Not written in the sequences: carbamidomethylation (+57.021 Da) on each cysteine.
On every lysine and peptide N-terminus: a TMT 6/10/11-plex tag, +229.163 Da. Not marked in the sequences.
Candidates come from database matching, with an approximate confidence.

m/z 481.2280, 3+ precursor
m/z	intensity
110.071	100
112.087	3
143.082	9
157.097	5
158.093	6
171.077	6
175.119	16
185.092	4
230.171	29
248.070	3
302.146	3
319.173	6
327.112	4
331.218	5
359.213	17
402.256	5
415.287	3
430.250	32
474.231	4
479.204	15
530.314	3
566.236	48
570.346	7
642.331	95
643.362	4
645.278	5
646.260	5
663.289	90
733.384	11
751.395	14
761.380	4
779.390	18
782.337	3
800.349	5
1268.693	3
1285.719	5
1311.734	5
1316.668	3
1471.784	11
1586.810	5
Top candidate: EAPDHPSCSGR - 0.99
Precursor mass error: +0.2 ppm
Backbone bonds with an ion: 8 of 10
From protein: Integrin beta-6 (ITGB6, P18564)
Location: 504-514
Measured neutral mass: 1440.662 Da
Stretches of unproven order: P3-D4, S9-G10
Assigned peaks:
- y1, 175.119
- y3, 319.173
- y4, 479.204
- y5, 566.236
- y6, 663.289
- y7, 800.349
- b1, 359.213
- b2, 430.250
- b4, 642.331
- b5, 779.390
- y1-NH3, 158.093
- y3-NH3, 302.146
- y6-H2O, 645.278
- y6-NH3, 646.260
- y7-H2O, 782.337
- b5-H2O, 761.380
- a1, 331.218
- a2, 402.256
- a5, 751.395
- internal PS-CO, 157.097
- internal PS, 185.092
- internal SC, 248.070
- Imm-H, 110.071
- Imm-R-NH3, 112.087
- cleaved tag, 230.171

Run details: The sample was obtained from Homo sapiens. Recorded for this sample: material: esophageal biopsy; multiplexed: Barrett's esophagus, paired adjacent normal and non-Barrett's control biopsies. Proteolytic enzyme: trypsin. MS instrument: Q Exactive HF-X. The peak lists were processed by MaxQuant, which moves fragments of known charge to their 1+ m/z.